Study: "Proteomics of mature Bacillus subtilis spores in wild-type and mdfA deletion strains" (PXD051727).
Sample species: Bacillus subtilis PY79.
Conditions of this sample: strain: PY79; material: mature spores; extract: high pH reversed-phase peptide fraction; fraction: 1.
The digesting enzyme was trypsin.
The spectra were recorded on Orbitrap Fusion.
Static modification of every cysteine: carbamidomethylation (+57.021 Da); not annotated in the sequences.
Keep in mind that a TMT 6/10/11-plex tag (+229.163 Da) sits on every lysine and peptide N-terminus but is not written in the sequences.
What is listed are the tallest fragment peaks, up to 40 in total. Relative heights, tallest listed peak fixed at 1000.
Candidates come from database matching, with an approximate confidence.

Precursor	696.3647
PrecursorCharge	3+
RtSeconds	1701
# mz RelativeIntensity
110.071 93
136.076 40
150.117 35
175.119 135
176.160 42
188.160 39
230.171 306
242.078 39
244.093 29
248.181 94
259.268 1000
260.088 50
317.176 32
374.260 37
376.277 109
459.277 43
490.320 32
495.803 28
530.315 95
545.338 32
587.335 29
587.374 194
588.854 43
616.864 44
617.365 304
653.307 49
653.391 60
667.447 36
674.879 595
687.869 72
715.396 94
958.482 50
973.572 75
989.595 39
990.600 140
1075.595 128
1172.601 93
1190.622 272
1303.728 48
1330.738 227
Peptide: ATGAGQQDQAEVDPNK
Conf.: 90%
Formula: C81[13C]8H145N23[15N]2O32
Precursor error: +1.3 ppm
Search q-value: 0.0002
From protein: Dihydrolipoyllysine-residue acetyltransferase component of pyruvate dehydrogenase complex (pdhC, P21883)
Observed mass: 2086.072 Da
Peaks accounted for:
230.171 intact tag
374.260 a2
376.277 y1
459.277 b3
490.320 y2
530.315 b4
587.335 b5
587.374 y3
715.396 b6
958.482 b8